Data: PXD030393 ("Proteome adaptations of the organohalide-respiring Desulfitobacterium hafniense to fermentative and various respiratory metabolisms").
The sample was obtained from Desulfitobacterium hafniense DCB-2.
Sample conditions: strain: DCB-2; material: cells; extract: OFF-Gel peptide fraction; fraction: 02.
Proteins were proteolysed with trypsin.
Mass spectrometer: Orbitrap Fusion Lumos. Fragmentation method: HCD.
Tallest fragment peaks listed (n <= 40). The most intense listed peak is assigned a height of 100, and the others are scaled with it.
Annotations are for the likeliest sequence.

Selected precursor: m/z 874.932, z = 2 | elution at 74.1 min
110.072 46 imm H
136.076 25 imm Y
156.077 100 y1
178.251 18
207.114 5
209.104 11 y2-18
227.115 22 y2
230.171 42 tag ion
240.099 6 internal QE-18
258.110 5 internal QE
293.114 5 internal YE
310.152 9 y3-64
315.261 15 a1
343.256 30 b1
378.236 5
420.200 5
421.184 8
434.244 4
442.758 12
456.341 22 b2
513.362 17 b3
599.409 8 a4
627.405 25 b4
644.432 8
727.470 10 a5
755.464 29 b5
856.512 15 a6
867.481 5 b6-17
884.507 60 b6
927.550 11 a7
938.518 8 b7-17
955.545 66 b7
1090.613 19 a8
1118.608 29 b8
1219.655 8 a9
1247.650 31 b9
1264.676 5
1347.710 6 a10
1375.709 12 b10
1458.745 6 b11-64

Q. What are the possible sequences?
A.
1. [TMT6plex]-LLGNQEAYEQM[Oxidation]AH (confidence 99%)

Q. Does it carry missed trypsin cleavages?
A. No site was missed.